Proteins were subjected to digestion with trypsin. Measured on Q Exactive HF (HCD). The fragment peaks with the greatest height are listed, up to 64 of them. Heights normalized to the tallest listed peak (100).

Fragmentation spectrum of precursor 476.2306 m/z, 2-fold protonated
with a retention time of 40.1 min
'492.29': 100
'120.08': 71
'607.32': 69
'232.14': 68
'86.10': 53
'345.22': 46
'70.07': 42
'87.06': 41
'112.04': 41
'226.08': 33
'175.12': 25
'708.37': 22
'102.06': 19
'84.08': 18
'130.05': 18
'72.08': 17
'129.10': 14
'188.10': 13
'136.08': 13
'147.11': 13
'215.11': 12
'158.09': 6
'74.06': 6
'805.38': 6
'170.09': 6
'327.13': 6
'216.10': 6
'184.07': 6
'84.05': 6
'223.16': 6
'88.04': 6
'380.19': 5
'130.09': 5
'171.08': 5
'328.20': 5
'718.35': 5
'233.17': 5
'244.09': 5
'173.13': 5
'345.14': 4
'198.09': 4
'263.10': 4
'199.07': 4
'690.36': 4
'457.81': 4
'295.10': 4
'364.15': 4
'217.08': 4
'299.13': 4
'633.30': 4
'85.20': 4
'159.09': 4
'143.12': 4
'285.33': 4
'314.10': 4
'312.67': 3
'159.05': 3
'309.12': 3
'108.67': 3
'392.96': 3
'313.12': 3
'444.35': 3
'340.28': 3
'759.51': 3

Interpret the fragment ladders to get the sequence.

For precursor m/z 476.2306 and charge 2+: neutral mass 950.447 Da.

y ladder, read from the C-terminal end, beginning with water plus a proton (19.018):
y1 175.12: +156.10 = R
y2 232.14: +57.02 = G
y3 345.22: +113.08 = L/I
y4 492.29: +147.07 = F
y5 607.32: +115.03 = D
y6 708.37: +101.05 = T
From the last y ion to the whole peptide (MH+): 243.08 = a gap that may be D + Q, or E + N, or G + W (this step gives no order)

b series, N-terminal end first, starting from the mass of a proton (1.007):
b1 130.05: +129.04 = tentatively E
b2 244.09: +114.04 = N
b3 345.14: +101.05 = T

That gives [129.04 Da]NTDFLGR; these steps do not settle the rest. L stands for leucine or isoleucine, which have the same mass.

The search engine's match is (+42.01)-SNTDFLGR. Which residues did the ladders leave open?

129.04 = (+42.01)-S (calculated 129.043)
Whole peptide: calculated 950.446 Da, measured 950.447.

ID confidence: confident, 99%
Annotation:
ion	m/z
immonium T	74.06
immonium L/I	86.10
immonium N	87.06
immonium D	88.04
a1	102.06
immonium F	120.08
b1	130.05
y1-NH3	158.09
y1	175.12
internal TD-H2O	199.07
y2-NH3	215.11
a2	216.10
internal TD	217.08
b2-H2O	226.08
y2	232.14
b2	244.09
internal DF	263.10
b3-H2O	327.13
y3-NH3	328.20
b3	345.14
y3	345.22
internal TDF	364.15
y4	492.29
y5	607.32
y6-H2O	690.36
y6	708.37
y7-NH3	805.38